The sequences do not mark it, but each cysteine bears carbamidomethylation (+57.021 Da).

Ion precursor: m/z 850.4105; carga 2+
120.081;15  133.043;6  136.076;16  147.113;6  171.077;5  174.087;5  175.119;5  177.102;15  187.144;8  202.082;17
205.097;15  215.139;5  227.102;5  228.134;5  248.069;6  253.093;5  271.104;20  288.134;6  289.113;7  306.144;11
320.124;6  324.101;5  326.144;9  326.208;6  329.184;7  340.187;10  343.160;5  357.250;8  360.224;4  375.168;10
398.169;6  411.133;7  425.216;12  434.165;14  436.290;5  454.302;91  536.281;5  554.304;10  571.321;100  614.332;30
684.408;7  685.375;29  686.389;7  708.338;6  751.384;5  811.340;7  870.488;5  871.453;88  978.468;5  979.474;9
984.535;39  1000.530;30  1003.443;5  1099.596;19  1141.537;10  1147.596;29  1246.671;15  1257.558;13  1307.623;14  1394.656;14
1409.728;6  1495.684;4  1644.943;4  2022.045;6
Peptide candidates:
- GFTSCYIWACPPLK [fairly confident, 90%]
Elemental formula: C79H114N18O20S2
Calculated monoisotopic mass: 1698.7898 Da
Cleavages seen: 11 of 13
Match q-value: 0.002
Residues whose order the peaks leave open: G1-F2, P12-L13
Peak identities:
mz,ion
120.081,immonium F
133.043,immonium C(cam)
136.076,immonium Y
147.113,y1
177.102,a2
205.097,b2
248.069,SC internal
288.134,b3-18
306.144,b3
324.101,CY internal
357.250,y3
375.168,b4-18
411.133,SCY internal
436.290,y4-18
454.302,y4
614.332,y5
685.375,y6
811.340,b7-18
871.453,y7
984.535,y8
1147.596,y9
1307.623,y10
1394.656,y11

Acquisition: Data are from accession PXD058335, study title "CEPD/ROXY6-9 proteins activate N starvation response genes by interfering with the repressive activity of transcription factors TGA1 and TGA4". Organism: Arabidopsis thaliana. Conditions of this sample: strain: Col-0; material: root; treatment: biotin 150 µM, 1 h; extract: streptavidin pull-down of biotinylated proteins. Proteolytic enzyme: trypsin. Instrument of acquisition: Q Exactive HF. Fragment peaks have been charge-reduced to 1+ wherever their charge could be determined.